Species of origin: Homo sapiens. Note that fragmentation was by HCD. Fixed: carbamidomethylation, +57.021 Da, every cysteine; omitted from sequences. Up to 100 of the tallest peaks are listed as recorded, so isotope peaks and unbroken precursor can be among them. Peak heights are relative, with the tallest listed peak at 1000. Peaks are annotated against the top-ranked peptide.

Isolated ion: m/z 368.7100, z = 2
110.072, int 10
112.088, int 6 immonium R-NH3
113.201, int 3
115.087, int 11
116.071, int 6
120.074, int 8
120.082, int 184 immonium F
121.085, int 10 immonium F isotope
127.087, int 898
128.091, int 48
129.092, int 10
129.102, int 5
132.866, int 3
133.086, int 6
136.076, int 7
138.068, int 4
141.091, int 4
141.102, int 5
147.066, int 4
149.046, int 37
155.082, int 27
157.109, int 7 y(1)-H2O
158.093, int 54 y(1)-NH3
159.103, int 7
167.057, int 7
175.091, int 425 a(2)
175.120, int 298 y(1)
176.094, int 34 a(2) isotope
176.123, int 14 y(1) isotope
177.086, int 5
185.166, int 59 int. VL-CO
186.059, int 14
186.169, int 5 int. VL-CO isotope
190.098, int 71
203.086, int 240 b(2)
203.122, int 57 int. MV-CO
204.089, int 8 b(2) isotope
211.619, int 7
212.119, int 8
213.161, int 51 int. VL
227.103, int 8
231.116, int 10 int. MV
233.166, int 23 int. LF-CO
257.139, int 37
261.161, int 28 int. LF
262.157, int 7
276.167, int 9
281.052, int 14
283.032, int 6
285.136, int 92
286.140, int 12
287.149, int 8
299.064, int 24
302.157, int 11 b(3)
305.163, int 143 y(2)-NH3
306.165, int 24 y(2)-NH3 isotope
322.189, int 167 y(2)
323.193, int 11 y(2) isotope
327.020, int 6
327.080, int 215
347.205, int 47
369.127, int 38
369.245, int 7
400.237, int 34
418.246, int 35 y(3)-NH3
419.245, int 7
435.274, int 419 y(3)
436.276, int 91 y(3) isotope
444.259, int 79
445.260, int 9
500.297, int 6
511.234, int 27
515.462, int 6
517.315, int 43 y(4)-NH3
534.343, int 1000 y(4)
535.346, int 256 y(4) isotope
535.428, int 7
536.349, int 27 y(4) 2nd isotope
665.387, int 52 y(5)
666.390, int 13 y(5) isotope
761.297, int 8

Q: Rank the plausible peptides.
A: AMVLFR (confidence 90%)

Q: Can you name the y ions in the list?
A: y1, y2, y3, y4 and y5.

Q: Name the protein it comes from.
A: G-protein coupled receptor 52 (GPR52, Q9Y2T5), residues 264 to 269; the same sequence is also encoded elsewhere (other genes: 2).